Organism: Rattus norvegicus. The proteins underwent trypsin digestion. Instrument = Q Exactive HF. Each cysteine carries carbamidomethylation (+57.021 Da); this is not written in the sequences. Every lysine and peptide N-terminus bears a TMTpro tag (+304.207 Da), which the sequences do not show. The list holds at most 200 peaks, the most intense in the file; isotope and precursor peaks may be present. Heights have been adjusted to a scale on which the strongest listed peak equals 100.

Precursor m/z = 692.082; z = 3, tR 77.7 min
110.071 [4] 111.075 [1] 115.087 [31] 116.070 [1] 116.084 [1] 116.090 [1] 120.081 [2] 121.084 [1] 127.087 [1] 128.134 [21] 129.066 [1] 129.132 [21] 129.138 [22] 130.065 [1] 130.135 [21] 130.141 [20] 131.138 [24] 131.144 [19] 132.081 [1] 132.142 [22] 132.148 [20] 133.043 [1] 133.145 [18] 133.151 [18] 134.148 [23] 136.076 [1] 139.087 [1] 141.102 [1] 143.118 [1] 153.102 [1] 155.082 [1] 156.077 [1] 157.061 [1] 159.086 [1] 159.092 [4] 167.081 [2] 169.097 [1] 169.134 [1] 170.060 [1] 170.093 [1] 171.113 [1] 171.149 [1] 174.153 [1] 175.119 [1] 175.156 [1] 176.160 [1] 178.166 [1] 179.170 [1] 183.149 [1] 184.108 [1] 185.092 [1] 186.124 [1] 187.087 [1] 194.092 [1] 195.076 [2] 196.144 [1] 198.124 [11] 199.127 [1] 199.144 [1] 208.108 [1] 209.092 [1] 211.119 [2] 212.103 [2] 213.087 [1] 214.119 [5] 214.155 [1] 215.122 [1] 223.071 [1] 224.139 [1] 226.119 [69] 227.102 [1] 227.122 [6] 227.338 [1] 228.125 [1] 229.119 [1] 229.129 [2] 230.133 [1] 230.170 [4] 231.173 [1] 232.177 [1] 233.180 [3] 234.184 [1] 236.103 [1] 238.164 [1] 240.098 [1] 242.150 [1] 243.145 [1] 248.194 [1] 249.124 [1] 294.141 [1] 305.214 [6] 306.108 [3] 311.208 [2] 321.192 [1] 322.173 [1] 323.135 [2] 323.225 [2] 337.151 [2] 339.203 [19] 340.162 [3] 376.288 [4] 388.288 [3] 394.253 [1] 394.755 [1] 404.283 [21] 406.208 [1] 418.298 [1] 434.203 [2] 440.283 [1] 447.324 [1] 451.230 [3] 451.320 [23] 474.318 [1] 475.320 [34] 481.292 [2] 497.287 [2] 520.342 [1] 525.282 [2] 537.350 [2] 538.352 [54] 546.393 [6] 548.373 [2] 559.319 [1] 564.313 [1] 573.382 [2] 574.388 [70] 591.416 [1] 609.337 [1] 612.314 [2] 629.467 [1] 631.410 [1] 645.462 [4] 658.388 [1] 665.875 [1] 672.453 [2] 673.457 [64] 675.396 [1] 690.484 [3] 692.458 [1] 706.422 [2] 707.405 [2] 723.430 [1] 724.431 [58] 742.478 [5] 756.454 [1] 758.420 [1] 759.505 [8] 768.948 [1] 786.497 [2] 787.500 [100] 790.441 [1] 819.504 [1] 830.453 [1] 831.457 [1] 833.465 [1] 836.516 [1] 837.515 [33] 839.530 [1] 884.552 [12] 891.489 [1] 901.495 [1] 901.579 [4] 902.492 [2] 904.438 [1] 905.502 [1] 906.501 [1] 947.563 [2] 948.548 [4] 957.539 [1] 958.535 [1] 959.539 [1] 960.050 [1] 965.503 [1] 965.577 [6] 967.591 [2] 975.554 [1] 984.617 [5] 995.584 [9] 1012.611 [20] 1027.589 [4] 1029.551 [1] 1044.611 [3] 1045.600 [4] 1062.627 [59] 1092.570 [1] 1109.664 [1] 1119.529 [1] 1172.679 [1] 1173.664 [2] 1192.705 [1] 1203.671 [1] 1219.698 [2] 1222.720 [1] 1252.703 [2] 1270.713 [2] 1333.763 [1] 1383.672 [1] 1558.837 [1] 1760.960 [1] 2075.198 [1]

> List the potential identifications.
VAVVNPQPQLWSK
Posterior probability: 0.99

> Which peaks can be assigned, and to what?
451.320 (y1); 538.352 (y2); 724.431 (y3); 837.515 (y4); 965.577 (y5); 1062.627 (y6); 404.283 (b1); 475.320 (b2); 574.388 (b3); 673.457 (b4); 787.500 (b5); 884.552 (b6); 1012.611 (b7); 1109.664 (b8); 520.342 (y2-H2O); 706.422 (y3-H2O); 707.405 (y3-NH3); 819.504 (y4-H2O); 947.563 (y5-H2O); 948.548 (y5-NH3); 1044.611 (y6-H2O); 1045.600 (y6-NH3); 1172.679 (y7-H2O); 1173.664 (y7-NH3); 1270.713 (y8-NH3); 995.584 (b7-NH3); 376.288 (a1); 447.324 (a2); 546.393 (a3); 645.462 (a4); 759.505 (a5); 984.617 (a7); 143.118 (int. AV-CO); 171.113 (int. AV); 171.149 (int. VV-CO); 184.108 (int. NP-CO); 186.124 (int. VN-CO); 198.124 (int. PQ-CO); 199.144 (int. VV); 212.103 (int. NP); 214.119 (int. VN); 214.155 (int. QL-CO); 226.119 (int. PQ); 242.150 (int. QL); 339.203 (int. PQL); 340.162 (int. NPQ); 451.230 (int. PQPQ); 525.282 (int. PQLW); 564.313 (int. PQPQL); 612.314 (int. PQLWS); 159.092 (imm W); 305.214 (tag ion); 128.134 (tag reporter); 129.132 (tag reporter); 129.138 (tag reporter); 130.135 (tag reporter); 130.141 (tag reporter); 131.138 (tag reporter); 131.144 (tag reporter); 132.142 (tag reporter); 132.148 (tag reporter); 133.145 (tag reporter); 133.151 (tag reporter); 134.148 (tag reporter); 199.127 (int. PQ-CO+i); 215.122 (int. VN+i); 227.122 (int. PQ+i); 228.125 (int. PQ+2i)

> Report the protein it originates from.
Ras association (RalGDS/AF-6) and pleckstrin homology domains 1 (Raph1, A0A8I6A272), residues 1168 to 1180 (shared; other genes: 1).

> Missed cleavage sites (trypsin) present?
Missed cleavages: none.